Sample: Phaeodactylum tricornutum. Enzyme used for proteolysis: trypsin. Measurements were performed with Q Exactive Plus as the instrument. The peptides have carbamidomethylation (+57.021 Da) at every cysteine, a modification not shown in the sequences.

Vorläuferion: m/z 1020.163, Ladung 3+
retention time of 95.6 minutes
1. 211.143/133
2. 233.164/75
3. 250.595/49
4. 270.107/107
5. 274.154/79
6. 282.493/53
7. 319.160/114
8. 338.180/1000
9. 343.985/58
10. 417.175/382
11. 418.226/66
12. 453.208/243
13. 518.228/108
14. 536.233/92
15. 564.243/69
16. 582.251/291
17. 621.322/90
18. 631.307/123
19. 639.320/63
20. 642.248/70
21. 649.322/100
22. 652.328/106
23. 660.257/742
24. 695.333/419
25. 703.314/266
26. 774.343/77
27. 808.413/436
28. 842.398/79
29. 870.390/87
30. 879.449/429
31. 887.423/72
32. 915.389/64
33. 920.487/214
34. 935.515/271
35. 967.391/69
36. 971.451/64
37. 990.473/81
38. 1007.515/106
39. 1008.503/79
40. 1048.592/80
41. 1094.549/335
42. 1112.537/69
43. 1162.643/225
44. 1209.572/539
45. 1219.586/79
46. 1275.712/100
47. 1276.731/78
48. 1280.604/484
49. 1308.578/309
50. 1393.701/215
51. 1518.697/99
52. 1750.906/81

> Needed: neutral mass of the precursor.
3057.467 Da, from (m/z − 1.00728) × 3.

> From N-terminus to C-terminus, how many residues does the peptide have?
Number of residues: 28.

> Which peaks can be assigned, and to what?
y2 338.180, y3 453.208, y4 582.251, y5 695.333, y6 808.413, y7 879.449, y8 1007.515, y9 1094.549, y10 1209.572, y11 1280.604, y12 1393.701, y15 1750.906, b6 649.322, b13 1308.578, b15 1518.697, y4-H2O 564.243, y8-NH3 990.473, b6-H2O 631.307, b10-H2O 971.451, a6 621.322, internal PL 211.143, internal PGD 270.107, internal GFDP 417.175

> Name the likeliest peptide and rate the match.
LLDGSYPGDAGFDPLFLADSQALLEDYR
Probability correct: 0.99

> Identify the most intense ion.
The signal at m/z 338.180 is annotated y2: the last 2 residues (YR), charge 1+.

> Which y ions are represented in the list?
y2, y3, y4, y5, y6, y7, y8, y9, y10, y11, y12 and y15.